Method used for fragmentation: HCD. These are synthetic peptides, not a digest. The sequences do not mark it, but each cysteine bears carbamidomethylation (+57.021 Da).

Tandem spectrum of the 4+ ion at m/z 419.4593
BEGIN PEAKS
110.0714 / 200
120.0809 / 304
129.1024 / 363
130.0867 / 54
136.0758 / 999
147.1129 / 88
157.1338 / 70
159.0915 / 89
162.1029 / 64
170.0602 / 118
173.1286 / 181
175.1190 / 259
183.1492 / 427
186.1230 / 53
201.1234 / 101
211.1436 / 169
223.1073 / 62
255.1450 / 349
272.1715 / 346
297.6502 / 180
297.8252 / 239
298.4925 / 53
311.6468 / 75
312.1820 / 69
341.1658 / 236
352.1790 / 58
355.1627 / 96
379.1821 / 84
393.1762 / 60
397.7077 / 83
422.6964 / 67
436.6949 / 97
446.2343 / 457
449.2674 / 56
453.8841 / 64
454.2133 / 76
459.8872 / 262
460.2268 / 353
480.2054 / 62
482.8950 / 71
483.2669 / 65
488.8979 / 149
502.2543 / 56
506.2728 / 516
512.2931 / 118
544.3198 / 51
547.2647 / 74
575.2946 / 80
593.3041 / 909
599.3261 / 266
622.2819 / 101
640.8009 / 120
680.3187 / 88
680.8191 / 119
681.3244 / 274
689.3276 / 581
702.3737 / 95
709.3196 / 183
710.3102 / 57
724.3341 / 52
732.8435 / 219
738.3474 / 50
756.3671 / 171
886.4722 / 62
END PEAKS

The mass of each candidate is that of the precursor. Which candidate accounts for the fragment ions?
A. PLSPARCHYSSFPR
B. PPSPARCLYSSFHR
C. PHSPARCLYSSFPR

Option: A; peptide: PLSPARCHYSSFPR. The number of matched b and y ions is 12 for A, 2 for B and 6 for C.

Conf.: confident, 99%
Fragment assignments: Imm-H 110.07, Imm-F 120.08, Imm-Y 136.08, internal LS-CO 173.13, y1 175.12, a2 183.15, internal LS 201.12, b2 211.14, y2-NH3 255.15, y2 272.17, y11+++ 459.89, b8++ 460.23, y12+++ 488.90, y4 506.27, y5-H2O 575.29, y5 593.30, y10++ 640.80, y11-H2O++ 680.32, y11-NH3++ 680.82, y11++ 689.33, y12-NH3++ 724.33, y12++ 732.84, y6 756.37